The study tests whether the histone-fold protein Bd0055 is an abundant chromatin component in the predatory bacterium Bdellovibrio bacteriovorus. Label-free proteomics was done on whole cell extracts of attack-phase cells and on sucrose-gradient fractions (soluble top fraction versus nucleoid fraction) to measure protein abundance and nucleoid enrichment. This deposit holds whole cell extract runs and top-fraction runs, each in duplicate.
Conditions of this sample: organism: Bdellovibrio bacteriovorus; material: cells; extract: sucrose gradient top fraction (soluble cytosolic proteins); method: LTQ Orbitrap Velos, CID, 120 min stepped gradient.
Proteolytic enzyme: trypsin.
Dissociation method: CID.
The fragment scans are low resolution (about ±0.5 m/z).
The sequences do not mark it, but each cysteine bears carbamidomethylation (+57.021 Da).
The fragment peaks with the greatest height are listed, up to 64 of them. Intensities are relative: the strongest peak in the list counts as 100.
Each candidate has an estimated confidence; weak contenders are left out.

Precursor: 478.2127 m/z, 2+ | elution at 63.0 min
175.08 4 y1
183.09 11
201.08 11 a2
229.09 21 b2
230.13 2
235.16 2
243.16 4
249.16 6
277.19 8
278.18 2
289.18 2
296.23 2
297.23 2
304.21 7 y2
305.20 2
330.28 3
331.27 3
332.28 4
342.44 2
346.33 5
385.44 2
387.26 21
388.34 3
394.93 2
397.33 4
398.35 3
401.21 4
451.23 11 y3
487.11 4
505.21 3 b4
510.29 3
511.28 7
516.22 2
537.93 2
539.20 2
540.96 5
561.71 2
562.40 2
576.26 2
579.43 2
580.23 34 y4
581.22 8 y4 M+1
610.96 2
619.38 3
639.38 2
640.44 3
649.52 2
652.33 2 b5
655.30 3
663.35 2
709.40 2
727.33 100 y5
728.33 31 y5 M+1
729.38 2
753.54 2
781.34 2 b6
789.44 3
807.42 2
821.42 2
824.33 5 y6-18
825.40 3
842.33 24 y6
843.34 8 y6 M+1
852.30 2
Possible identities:
#1 LDFEM(+15.99)ER (confidence 0.99)
Formula: C40H62N10O15S
Precursor mass error: -0.9 ppm
Explained intensity: 62%
Backbone bonds with an ion: 6 of 6
Neutral mass: 954.411 Da
Residues whose order the peaks leave open: none